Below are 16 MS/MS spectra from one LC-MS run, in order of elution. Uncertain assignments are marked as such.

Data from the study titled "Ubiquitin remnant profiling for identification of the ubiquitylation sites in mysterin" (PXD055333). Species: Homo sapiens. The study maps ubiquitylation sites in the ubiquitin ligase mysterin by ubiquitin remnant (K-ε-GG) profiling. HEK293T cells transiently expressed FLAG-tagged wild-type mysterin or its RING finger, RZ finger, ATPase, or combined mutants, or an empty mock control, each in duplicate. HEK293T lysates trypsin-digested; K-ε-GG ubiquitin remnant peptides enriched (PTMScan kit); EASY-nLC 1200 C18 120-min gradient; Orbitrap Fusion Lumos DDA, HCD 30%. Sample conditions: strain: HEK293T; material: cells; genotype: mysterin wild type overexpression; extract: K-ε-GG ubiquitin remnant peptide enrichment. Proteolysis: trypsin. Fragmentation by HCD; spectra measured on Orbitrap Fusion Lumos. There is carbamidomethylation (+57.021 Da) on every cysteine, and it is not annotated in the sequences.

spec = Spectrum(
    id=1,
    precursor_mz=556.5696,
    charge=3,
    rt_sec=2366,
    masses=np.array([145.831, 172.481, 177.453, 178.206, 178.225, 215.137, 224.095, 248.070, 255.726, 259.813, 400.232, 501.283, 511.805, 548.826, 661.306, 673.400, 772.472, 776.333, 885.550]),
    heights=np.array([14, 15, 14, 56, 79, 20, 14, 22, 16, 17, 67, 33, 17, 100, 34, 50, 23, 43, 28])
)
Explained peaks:
248.070: b2
400.232: y3
501.283: y4
661.306: y5
776.333: y6
Candidate peptides:
1) SCCK[GG]LEDCTPQR (probable)
Modifications: a diglycine remnant of ubiquitin on K4
Precursor error: +0.5 ppm
Bonds covered: 5 of 11
Organism: Homo sapiens
Order not shown by the fragments: S1-C2, C3-E6, P10-R12

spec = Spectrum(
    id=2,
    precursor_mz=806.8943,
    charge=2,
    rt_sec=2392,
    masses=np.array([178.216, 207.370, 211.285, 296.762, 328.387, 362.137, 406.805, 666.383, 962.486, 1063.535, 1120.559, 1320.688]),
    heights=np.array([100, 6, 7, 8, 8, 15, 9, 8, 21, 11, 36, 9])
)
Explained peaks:
362.137: b3-H2O
962.486: y8
1063.535: y9
1120.559: y10
1320.688: y12
Candidate peptides:
1) EYSIGTGSTK[GG]QEAK (favoured)
2) EYSIGTGSTKQEAK[GG] (outside chance)
The site of the modification is ambiguous.
Organism: Homo sapiens

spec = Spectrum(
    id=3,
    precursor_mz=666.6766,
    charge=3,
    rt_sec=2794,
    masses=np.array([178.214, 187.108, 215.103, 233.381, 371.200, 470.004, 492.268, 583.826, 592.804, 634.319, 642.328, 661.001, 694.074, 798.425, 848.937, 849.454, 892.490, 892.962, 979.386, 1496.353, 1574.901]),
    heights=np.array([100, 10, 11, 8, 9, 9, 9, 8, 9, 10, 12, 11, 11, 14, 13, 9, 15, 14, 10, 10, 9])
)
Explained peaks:
187.108: a2
215.103: b2
371.200: y6 2+
492.268: y8 2+
661.001: precursor-NH3 3+
798.425: y13 2+
848.937: y14 2+
Candidate peptides:
1) VDSTAK[GG]VAEIEHAEKEK (favoured)
2) VDSTAKVAEIEHAEK[GG]EK (outside chance)
The site of the modification is ambiguous.
Organism: Homo sapiens

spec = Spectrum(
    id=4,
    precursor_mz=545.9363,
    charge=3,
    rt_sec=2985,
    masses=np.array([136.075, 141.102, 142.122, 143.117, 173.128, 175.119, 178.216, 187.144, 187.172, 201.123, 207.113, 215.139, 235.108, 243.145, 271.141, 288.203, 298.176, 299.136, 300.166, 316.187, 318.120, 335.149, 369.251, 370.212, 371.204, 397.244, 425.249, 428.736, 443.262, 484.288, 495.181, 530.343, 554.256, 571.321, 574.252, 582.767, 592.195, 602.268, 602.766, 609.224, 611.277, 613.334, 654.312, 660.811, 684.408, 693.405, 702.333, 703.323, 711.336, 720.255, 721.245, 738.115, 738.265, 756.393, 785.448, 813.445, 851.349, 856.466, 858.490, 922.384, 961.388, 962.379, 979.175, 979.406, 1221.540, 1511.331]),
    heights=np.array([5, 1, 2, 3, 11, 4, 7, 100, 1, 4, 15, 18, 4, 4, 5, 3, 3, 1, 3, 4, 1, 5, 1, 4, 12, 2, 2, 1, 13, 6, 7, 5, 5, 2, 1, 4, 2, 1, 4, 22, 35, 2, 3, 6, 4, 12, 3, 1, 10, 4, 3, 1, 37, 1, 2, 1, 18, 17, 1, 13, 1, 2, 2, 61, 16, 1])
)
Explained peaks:
173.128: internal-TV-CO
175.119: y1
187.144: a2
201.123: internal-TV
215.139: b2
298.176: b3-H2O
300.166: internal-K[GG]G
316.187: b3
318.120: y2-NH3
335.149: y2
371.204: internal-K[GG]GA
397.244: b4-H2O
425.249: internal-TVK[GG]-H2O
443.262: internal-TVK[GG]
484.288: internal-K[GG]GAI
495.181: y3
592.195: y4-NH3
602.268: y9-H2O 2+
602.766: y9-NH3 2+
609.224: y4
611.277: y9 2+
660.811: y10 2+
702.333: y11-H2O 2+
711.336: y11 2+
720.255: y5-H2O
721.245: y5-NH3
738.265: y5
785.448: b7
851.349: y6
922.384: y7
961.388: y8-H2O
962.379: y8-NH3
979.406: y8
1221.540: y9
Candidate peptides:
1) TITVK[GG]GAIENCCR (secure)
Modifications: a diglycine remnant of ubiquitin on K5
Precursor error: +0.1 ppm
Bonds covered: 11 of 12
Organism: Homo sapiens
Order not shown by the fragments: T1-I2

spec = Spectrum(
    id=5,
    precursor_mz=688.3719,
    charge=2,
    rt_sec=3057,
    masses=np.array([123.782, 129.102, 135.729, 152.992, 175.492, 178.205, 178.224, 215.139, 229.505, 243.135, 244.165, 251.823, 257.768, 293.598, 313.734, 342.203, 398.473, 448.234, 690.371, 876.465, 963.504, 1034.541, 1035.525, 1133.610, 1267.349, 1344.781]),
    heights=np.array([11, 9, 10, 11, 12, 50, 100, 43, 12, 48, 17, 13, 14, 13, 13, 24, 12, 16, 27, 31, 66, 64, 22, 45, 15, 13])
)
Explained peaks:
215.139: a2
243.135: b2
342.203: b3
448.234: y3
690.371: y4
876.465: y6
963.504: y7
1034.541: y8
1133.610: y9
Candidate peptides:
1) IEVASSVK[GG]LCR (secure)
Modifications: a diglycine remnant of ubiquitin on K8
Precursor error: +0.2 ppm
Bonds covered: 6 of 10
Organism: Homo sapiens
Order not shown by the fragments: I1-E2, S6-V7, L9-R11

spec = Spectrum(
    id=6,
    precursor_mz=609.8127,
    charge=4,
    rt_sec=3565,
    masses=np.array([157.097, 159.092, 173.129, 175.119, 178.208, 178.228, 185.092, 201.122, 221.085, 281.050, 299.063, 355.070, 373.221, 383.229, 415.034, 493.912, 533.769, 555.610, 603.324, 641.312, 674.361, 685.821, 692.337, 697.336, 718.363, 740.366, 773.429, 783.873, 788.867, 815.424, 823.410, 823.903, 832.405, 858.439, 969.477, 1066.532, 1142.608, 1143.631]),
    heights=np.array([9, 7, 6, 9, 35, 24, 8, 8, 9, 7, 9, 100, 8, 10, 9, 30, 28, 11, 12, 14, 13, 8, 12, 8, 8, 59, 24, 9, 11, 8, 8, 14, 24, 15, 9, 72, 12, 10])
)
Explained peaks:
157.097: internal-PS-CO
173.129: internal-SL-CO
175.119: y1
185.092: internal-PS
201.122: internal-SL
493.912: y14 3+
533.769: y10 2+
641.312: y12 2+
674.361: b6
718.363: y6
740.366: y14 2+
773.429: b7
783.873: y15 2+
823.410: y16-H2O 2+
823.903: y16-NH3 2+
832.405: y16 2+
969.477: y9
1066.532: y10
Candidate peptides:
1) GLGK[GG]GFVPSPTSQPGGHESLVDR (probable)
Modifications: a diglycine remnant of ubiquitin on K4
Precursor error: +1.0 ppm
Bonds covered: 9 of 22
Organism: Homo sapiens
Order not shown by the fragments: G1-F6, P10-T11, S12-Q13, G15-H17, E18-D22

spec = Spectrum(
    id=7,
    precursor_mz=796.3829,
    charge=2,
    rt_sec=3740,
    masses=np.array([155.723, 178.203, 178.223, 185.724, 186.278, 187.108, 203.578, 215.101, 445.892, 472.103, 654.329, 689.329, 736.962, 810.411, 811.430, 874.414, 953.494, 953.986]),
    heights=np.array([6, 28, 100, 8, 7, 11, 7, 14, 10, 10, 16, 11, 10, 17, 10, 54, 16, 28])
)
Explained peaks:
187.108: a2
215.101: b2
654.329: y6
689.329: y11 2+
810.411: y8-CH4SO
874.414: y8
Candidate peptides:
1) DVFNK[GG]GYGFGM[Oxidation]VK (probable)
Modifications: a diglycine remnant of ubiquitin on K5 and oxidation on M11
Precursor error: +0.7 ppm
Bonds covered: 3 of 12
Organism: Homo sapiens
Order not shown by the fragments: D1-V2, F3-K5, G6-Y7, G8-K13

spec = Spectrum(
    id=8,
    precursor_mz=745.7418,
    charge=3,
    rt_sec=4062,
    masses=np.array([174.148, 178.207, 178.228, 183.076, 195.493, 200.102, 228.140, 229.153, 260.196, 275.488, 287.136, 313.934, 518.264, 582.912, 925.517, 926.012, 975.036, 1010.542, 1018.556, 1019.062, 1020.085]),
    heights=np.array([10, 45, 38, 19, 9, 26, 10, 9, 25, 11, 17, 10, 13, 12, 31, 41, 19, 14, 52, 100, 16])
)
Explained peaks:
183.076: b2-NH3
200.102: b2
260.196: y2
287.136: b3
925.517: y15 2+
926.012: y15 2+ isotope
975.036: y16 2+
1018.556: y17 2+
1019.062: y17 2+ isotope
Candidate peptides:
1) AQSVSQINHK[GG]LEAQLVDLK (uncertain)

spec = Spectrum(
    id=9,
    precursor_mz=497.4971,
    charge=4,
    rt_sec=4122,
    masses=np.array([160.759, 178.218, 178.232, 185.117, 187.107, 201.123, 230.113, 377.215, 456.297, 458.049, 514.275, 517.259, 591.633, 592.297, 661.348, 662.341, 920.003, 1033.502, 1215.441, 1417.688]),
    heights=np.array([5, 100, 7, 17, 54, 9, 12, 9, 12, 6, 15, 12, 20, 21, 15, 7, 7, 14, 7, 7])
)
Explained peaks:
187.107: a2
377.215: y3
514.275: y4
517.259: y9 2+
591.633: y14 3+
661.348: y5
1033.502: y9
Candidate peptides:
1) DVPDWK[GG]VGESVFHTTR (probable)
Modifications: a diglycine remnant of ubiquitin on K6
Precursor error: -0.1 ppm
Bonds covered: 5 of 15
Organism: Homo sapiens
Order not shown by the fragments: D1-V2, P3-V7, G8-V11, T14-R16

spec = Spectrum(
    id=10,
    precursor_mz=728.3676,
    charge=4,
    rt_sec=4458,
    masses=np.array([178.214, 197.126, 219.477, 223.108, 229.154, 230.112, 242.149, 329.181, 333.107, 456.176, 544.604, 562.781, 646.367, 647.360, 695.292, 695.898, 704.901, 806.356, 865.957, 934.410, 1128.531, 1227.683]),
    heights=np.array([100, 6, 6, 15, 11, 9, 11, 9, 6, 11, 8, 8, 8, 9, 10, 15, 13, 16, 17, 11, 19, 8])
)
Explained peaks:
242.149: b2
456.176: internal-PDQD
646.367: b10-H2O 2+
695.292: y12 2+
695.898: b11-H2O 2+
704.901: b11 2+
806.356: y7
934.410: y8
Candidate peptides:
1) LQFK[GG]DHIVLTVLPDQDQSDEAQEK (uncertain)

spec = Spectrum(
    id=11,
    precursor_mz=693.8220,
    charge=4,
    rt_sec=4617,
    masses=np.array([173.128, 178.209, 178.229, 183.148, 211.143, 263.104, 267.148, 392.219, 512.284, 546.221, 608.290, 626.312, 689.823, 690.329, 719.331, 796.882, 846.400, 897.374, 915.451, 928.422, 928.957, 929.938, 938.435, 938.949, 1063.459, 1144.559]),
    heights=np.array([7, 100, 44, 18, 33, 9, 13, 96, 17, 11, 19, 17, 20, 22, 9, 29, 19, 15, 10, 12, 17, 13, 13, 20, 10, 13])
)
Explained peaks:
267.148: a2
546.221: internal-PGEFD
608.290: y10 2+
689.823: y11 2+
690.329: y11 2+ isotope
796.882: y13 2+
846.400: y14 2+
897.374: b8
929.938: y16-NH3 2+
938.435: y16 2+
1063.459: b10-H2O
1144.559: y9
Candidate peptides:
1) FFGPGEFDPSVDVYAMKSHESSPK[GG] (uncertain)
2) FFGPGEFDPSVDVYAMK[GG]SHESSPK (uncertain)
The site of the modification is ambiguous.
Organism: Homo sapiens

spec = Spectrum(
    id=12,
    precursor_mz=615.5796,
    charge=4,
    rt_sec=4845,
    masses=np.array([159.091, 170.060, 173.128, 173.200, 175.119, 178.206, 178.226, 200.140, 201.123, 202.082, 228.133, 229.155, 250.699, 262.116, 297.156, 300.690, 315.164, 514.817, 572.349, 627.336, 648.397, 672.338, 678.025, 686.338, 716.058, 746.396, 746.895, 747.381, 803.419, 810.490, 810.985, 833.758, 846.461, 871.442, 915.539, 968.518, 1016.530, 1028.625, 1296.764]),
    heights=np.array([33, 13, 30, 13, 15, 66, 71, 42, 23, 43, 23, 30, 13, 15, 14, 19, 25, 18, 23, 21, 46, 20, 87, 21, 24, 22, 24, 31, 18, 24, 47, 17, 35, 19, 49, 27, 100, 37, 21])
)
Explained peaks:
159.091: immonium W
173.128: a2
201.123: b2
297.156: b3-H2O
315.164: b3
678.025: y17 3+
746.396: y12 2+
746.895: y12 2+ isotope
846.461: y14 2+
968.518: b9
1016.530: y17 2+
Candidate peptides:
1) LSNLPGWSLK[GG]DGNAFLDKELK (outside chance)
2) LSNLPGWSLKDGNAFLDK[GG]ELK (outside chance)
3) LSNLPGWSLKDGNAFLDKELK[GG] (outside chance)
The site of the modification is ambiguous.
Organism: Homo sapiens

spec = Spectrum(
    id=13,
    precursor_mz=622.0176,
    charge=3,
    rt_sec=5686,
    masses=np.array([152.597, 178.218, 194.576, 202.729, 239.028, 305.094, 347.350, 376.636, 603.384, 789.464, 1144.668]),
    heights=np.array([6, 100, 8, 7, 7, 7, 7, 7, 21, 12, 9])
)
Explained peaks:
603.384: y5
789.464: y6
1144.668: y8
Candidate peptides:
1) NETYVLK[GG]LWPLFVK (uncertain)

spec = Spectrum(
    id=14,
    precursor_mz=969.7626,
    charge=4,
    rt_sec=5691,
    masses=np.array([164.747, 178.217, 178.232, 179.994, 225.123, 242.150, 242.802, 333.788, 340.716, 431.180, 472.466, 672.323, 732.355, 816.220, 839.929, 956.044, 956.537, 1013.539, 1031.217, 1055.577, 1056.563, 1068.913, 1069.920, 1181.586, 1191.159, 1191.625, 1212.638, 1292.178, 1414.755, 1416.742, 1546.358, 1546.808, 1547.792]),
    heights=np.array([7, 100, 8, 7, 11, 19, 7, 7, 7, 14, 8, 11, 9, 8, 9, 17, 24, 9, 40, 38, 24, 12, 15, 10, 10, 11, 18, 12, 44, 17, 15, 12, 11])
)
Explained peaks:
225.123: b2-NH3
242.150: b2
431.180: internal-SDDI
672.323: b6
732.355: y6
956.044: y17 2+
956.537: y17 2+ isotope
1031.217: y28 3+
1055.577: y9
1068.913: y29 3+
1414.755: y12
Candidate peptides:
1) LQSDDILPLGK[GG]DSGPLSDPITGKPYVPLLEAEEVR (uncertain)

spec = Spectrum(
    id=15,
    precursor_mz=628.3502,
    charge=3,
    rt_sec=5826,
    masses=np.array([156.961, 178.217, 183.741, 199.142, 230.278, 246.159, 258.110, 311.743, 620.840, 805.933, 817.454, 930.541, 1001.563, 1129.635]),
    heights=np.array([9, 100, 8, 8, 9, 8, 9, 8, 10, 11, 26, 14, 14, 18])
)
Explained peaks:
246.159: y2
258.110: internal-QE
620.840: y10-NH3 2+
805.933: y13-NH3 2+
817.454: y6
930.541: y7
1129.635: y9
Candidate peptides:
1) GVVQELQQAISK[GG]LEAR (probable)
Modifications: a diglycine remnant of ubiquitin on K12
Precursor error: +0.8 ppm
Bonds covered: 4 of 15
Organism: Homo sapiens
Order not shown by the fragments: G1-Q7, Q8-A9, S11-E14, A15-R16

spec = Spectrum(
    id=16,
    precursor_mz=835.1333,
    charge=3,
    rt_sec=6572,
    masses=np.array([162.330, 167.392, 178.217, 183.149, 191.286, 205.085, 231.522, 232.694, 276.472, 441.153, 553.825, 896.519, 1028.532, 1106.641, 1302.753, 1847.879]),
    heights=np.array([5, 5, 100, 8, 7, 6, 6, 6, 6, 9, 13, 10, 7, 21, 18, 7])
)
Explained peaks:
553.825: y10 2+
896.519: y8
1106.641: y10
1302.753: y12
Candidate peptides:
1) GAILNISSGSGMLPVPLLTIYSATK (uncertain)